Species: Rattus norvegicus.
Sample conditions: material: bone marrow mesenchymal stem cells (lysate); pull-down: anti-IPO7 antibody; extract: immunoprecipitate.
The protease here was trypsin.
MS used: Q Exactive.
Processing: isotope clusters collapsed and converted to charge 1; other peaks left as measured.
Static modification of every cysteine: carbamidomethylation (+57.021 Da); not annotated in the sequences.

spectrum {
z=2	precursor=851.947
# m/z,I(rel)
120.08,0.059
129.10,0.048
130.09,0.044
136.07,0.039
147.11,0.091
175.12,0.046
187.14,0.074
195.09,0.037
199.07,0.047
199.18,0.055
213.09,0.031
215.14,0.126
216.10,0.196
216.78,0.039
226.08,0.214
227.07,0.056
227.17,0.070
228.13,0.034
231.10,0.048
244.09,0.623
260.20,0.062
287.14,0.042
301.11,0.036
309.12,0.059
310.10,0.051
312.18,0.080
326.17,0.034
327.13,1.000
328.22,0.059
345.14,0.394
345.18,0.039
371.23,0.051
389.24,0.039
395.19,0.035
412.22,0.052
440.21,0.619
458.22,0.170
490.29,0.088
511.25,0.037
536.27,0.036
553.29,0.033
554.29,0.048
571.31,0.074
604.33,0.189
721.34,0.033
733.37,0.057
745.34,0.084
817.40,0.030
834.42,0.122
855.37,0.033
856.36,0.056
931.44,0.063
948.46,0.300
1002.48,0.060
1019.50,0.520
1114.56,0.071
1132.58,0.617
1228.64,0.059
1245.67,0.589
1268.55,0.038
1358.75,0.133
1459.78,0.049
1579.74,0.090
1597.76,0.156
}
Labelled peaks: 327.13 is b3-H2O | 244.09 is b2 | 440.21 is b4-H2O | 1132.58 is y10 | 1245.67 is y11 | 1019.50 is y9 | 345.14 is b3 | 948.46 is y8 | 226.08 is b2-H2O | 216.10 is a2 | 604.33 is y5 | 458.22 is b4 | 1358.75 is y12 | 215.14 is TI internal | 834.42 is y7 | 147.11 is y1 | 490.29 is y4 | 187.14 is TI-CO internal | 571.31 is b5 | 227.17 is II internal | 931.44 is y8-NH3 | 260.20 is y2 | 328.22 is TII internal | 1228.64 is y11-NH3 | 733.37 is y6 | 227.07 is b2-NH3 | 199.18 is II-CO internal | 371.23 is y3-H2O | 1459.78 is y13 | 129.10 is y1-H2O | 231.10 is ET internal | 130.09 is y1-NH3 | 389.24 is y3 | 553.29 is b5-H2O | 213.09 is ET-H2O internal | 817.40 is y7-NH3
Top candidate: NETIILANTENTELK
Conf.: 0.99
Other possibilities: none found
Mods: none; Molecular formula: C72H123N19O28; Calculated mass: 1701.8785 Da; Bonds covered: 13 of 14; Protein match: Twinfilin-1 (Twf1, Q5RJR2); Protein's organism: Rattus norvegicus; Measured neutral mass: 1701.879 Da